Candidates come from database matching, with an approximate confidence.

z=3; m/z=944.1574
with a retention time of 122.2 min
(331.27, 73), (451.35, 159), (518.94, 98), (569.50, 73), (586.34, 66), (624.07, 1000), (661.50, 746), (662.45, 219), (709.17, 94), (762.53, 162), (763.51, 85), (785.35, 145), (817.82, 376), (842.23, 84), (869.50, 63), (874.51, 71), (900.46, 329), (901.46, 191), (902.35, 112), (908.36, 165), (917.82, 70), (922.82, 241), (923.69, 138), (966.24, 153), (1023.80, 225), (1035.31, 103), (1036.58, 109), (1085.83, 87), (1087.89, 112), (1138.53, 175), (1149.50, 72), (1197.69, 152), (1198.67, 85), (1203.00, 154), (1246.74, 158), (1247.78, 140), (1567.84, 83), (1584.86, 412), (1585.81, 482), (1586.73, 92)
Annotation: {"451.35": "y1 +K[+304.2071]", "661.50": "y3 +PI", "331.27": "y3²⁺", "762.53": "y4 +T", "1036.58": "y6 +NC[+57.0215]", "518.94": "y6²⁺", "1149.50": "y7 +L", "1246.74": "y8 +P", "624.07": "y8²⁺", "709.17": "y10²⁺ +GL", "817.82": "y12²⁺ +GC[+57.0215]", "917.82": "y14²⁺ +SL", "966.24": "y15²⁺ +P", "1023.80": "y16²⁺ +D", "1087.89": "y17²⁺ +Q", "1138.53": "y18²⁺ +T", "1203.00": "y19²⁺ +E", "785.35": "b7", "900.46": "b8 +D", "1197.69": "b11 +PSL", "1584.86": "b15", "1035.31": "b19²⁺", "1085.83": "b20²⁺ +T", "662.45": "y3 13C", "763.51": "y4 13C", "901.46": "b8 13C", "1198.67": "b11 13C", "1247.78": "y8 13C", "1585.81": "b15 13C"}
Call: LEAIETQDPSLGC[+57.0215]GLPLNC[+57.0215]TPIK[+304.2071] 99%
Modifications: carbamidomethylation on C13, carbamidomethylation on C19 and a TMTpro tag on K23 | Calculated mass: 2829.4577 Da | Error: -2.6 ppm | Matched intensity: 84% | Backbone bonds with an ion: 14 of 22 | Source protein: Histone chaperone ASF1B (ASF1B, Q9NVP2) | Position in protein: 160-182 | Measured neutral mass: 2829.450 Da | Residues whose order the peaks leave open: L1-I4, S10-L11, G12-C13, G14-L15, N18-C19, P21-I22

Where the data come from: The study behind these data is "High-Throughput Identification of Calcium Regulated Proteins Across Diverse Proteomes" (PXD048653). organism=Homo sapiens. HEK293T lysate mixed with EGTA, CaCl2, MgCl2 or both, heated 42-62 °C, soluble fraction collected; reduced, alkylated, SP3 cleanup, LysC/trypsin digestion, TMTpro labelling, fractionation; Orbitrap Eclipse LC-MS/MS. The sample: strain: HEK293T; material: cell lysate, soluble fraction after heating; treatment: thermal gradient 42-62 °C (PISA); fraction: 2. Digest: trypsin. Mass spectrometer: Orbitrap Eclipse. Fragmentation method: CID. The fragment scans are low resolution (about ±0.5 m/z).